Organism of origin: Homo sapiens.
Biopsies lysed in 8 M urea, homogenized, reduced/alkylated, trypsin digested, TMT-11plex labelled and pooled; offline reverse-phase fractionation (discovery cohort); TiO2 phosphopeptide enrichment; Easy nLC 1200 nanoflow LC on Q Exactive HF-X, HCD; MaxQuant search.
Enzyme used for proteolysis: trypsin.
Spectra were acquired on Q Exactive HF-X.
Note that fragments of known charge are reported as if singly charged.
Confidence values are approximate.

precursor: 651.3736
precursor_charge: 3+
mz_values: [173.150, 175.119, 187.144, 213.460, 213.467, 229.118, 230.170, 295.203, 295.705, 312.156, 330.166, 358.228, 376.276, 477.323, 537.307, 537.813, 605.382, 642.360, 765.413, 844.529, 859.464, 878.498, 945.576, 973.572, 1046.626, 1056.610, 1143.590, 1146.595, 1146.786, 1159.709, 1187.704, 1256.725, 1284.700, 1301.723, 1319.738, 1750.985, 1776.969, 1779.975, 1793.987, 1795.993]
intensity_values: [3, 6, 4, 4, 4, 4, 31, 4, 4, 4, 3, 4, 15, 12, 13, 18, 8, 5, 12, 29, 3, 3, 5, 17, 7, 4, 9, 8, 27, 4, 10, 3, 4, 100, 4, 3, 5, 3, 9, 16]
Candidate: (+229.16)-K(+229.16)AADETLC(+57.02)QTK(+229.16)
Probability: 99%
Close rivals: -
PTMs: a TMT 6/10/11-plex tag on the N-terminus, a TMT 6/10/11-plex tag on K1, carbamidomethylation on C8 and a TMT 6/10/11-plex tag on K11; Formula: C75[13C]12H149N18[15N]3O26S; Monoisotopic mass: 1951.1017 Da; Explained intensity: 39%; Bond coverage: 7 of 10; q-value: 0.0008; Species: Homo sapiens; Neutral mass: 1951.099 Da; Residues whose order the peaks leave open: K1-D4
Fragment matches: tag ion at 230.170, b4 at 844.529, b6(2+) at 537.813, b5 at 973.572, y1 at 376.276, y4 at 765.413, y2 at 477.323, b7 at 1187.704, y3 at 605.382, a5 at 945.576, a7 at 1159.709, b6-18 at 1056.610, y5 at 878.498